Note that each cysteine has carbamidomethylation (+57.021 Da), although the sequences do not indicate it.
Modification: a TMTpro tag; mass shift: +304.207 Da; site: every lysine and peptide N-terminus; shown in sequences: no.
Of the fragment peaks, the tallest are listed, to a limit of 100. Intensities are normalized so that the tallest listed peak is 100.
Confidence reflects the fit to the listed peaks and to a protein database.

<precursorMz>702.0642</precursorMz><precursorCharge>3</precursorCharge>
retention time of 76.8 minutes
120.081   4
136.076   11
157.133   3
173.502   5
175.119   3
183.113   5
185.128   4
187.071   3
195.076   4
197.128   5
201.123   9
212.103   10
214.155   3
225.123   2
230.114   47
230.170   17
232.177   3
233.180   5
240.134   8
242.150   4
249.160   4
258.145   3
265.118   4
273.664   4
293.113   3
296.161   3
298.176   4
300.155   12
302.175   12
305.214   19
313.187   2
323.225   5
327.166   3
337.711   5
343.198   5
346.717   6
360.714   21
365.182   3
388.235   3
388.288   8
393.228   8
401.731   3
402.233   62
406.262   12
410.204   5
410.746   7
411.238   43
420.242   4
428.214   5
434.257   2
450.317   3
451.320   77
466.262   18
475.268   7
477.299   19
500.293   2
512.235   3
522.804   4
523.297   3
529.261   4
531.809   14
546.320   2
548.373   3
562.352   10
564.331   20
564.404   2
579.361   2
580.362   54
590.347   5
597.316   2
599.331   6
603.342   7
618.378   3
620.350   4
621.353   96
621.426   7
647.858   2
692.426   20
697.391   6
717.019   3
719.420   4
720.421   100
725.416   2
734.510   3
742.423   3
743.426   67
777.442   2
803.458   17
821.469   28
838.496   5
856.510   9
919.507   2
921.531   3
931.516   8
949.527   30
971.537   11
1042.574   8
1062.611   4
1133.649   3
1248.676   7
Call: TASGVTQLADIYEK
Match probability: 0.99
PTMs: only the fixed ones | Elemental formula: C81[13C]14H156N18[15N]4O30 | Precursor mass error: -0.1 ppm | Share of listed intensity explained: 68% | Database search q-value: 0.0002 | Protein: Voltage-dependent calcium channel subunit alpha-2/delta-1 (Cacna2d1, P54290) | Observed mass: 2103.171 Da
Identified fragments: 720.42 b(5); 621.35 b(4); 451.32 y(1); 743.43 y(3); 580.36 y(2); 230.11 int. TQ; 949.53 b(7); 821.47 b(6); 692.43 a(5); 564.33 b(3); 305.21 intact tag; 477.30 b(2); 803.46 b(6)-H2O; 300.16 int. LAD; 406.26 b(1); 136.08 immonium Y; 971.54 y(5); 212.10 int. TQ-H2O; 562.35 y(2)-H2O; 856.51 y(4); 201.12 int. VT; 240.13 int. GVT-H2O; 931.52 b(7)-H2O; 1042.57 y(6); 1248.68 b(10); 603.34 b(4)-H2O; 343.20 int. TQL; 428.21 int. QLAD; 183.11 int. VT-H2O; 838.50 y(4)-H2O; 185.13 int. LA; 265.12 int. YE-CO; 242.15 int. QL; 420.24 y(4)-NH3²⁺; 1062.61 b(8); 214.16 int. QL-CO; 742.42 y(10)²⁺; 921.53 a(7); 293.11 int. YE; 258.15 int. GVT; 187.07 int. AD; 157.13 int. LA-CO; 1133.65 b(9); 546.32 b(3)-H2O; 725.42 y(3)-H2O; 313.19 int. QLA

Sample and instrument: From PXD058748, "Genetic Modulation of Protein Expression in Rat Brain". Biological source: Rattus norvegicus. Enzyme used for proteolysis: trypsin. The measurements used Orbitrap Fusion as the mass spectrometer and HCD for fragmentation.